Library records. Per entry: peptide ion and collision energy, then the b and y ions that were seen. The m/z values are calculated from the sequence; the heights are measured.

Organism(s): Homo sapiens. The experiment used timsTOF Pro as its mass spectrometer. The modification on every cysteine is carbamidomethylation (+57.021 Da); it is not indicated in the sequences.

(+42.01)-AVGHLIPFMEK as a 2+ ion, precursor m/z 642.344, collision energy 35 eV
407.20=27 "y3"
520.29=81 "b5"
651.32=54 "y5"
877.49=59 "b8"
1071.57=12 "y9"
1137.58=100 "b10"

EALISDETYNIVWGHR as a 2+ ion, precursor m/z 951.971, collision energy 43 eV
314.17=100 "b3"
369.20=72 "y3"
629.31=63 "b6"
881.47=46 "y7"
1044.54=83 "y8"
1145.59=80 "y9"
1348.66=32 "b12"
1476.69=24 "y12"

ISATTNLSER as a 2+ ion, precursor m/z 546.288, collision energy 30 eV
201.12=75 "b2"
373.21=54 "b4"
391.19=73 "y3"
504.28=79 "y4"
618.32=39 "y5"
719.37=100 "y6"
820.42=42 "y7"
891.45=35 "y8"
978.49=23 "y9"

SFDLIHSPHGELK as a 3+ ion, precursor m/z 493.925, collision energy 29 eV
235.11=100 "b2"
350.13=40 "b3"
446.26=31 "y4"
452.74=63 "y8 2+"
463.22=37 "b4"
509.28=81 "y9 2+"
546.27=77 "b10 2+"
565.82=52 "y10 2+"
583.32=83 "y5"
623.33=71 "y11 2+"
680.37=85 "y6"
713.36=46 "b6"
767.40=52 "y7"
800.39=32 "b7"
904.46=57 "y8"
1017.55=30 "y9"
1130.63=49 "y10"

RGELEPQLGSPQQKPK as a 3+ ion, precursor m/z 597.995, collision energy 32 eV
244.17=47 "y2"
363.22=100 "y6 2+"
372.26=33 "y3"
456.26=36 "b4"
462.25=55 "b8 2+"
491.79=44 "y9 2+"
500.32=56 "y4"
585.30=94 "b5"
604.34=66 "y11 2+"
628.38=29 "y5"
682.35=35 "b6"
725.41=62 "y13 2+"
725.43=44 "y6"
810.41=47 "b7"
812.46=4 "y7"
869.48=9 "y8"
923.49=49 "b8"
980.52=43 "b9"
982.57=36 "y9"
1067.55=35 "b10"

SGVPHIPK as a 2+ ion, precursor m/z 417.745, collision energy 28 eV
244.17=76 "y2"
341.18=53 "b4"
357.25=67 "y3"
478.24=87 "b5"
494.31=42 "y4"
591.32=100 "b6"
747.45=28 "y7"

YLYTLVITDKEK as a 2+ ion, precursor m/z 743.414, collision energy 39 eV
276.16=11 "y2"
277.15=38 "b2"
404.25=30 "y3"
440.22=14 "b3"
519.28=17 "y4"
541.27=45 "b4"
620.33=71 "y5"
654.35=11 "b5"
733.41=100 "y6"
753.42=14 "b6"
832.48=71 "y7"
866.50=3 "b7"
945.56=84 "y8"
1046.61=60 "y9"
1082.58=10 "b9"
1209.67=31 "y10"
1210.67=34 "b10"
1322.76=5 "y11"
1339.71=7 "b11"